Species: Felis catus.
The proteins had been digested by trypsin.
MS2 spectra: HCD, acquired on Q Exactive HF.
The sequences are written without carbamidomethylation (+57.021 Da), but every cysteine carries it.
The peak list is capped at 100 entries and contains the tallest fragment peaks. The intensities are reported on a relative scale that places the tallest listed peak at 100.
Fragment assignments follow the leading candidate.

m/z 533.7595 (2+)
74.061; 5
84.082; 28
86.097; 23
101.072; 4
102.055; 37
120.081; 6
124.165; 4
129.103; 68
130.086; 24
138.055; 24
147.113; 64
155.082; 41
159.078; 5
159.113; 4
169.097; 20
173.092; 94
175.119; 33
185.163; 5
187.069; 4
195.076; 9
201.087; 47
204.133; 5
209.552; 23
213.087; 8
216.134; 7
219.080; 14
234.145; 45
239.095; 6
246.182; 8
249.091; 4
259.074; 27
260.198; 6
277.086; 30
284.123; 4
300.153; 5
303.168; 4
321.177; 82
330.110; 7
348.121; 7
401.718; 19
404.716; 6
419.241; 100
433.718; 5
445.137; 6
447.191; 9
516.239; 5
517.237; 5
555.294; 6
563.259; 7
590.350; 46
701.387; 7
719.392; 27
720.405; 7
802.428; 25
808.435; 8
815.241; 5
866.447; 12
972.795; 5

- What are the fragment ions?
  173.092 = a2, 321.177 = y3, 129.103 = y1-H2O, 147.113 = y1, 201.087 = b2, 590.350 = y6, 234.145 = y2, 102.055 = imm. E, 277.086 = internal EM[+15.9949], 84.082 = imm. K-NH3, 719.392 = y7, 259.074 = internal EM[+15.9949]-H2O, 802.428 = y8-CH4SO, 130.086 = y1-NH3, 86.097 = imm. L/I, 401.718 = y8-CH4SO^2, 447.191 = internal M[+15.9949]EGL, 216.134 = y2-H2O, 330.110 = b3-H2O, 701.387 = y7-H2O, 348.121 = b3, 433.718 = y8^2, 159.078 = internal EG-CO, 300.153 = internal EGL, 284.123 = b3-CH4SO, 303.168 = y3-H2O, 249.091 = internal EM[+15.9949]-CO, 187.069 = internal EG

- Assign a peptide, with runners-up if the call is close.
  AEM[+15.9949]EGLVSSK (0.99)

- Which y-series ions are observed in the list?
  y1, y2, y3, y6, y7 and y8.

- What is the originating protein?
  Myosin heavy chain 11 (MYH11, A0ABI7XLU1), residues 1518 to 1527.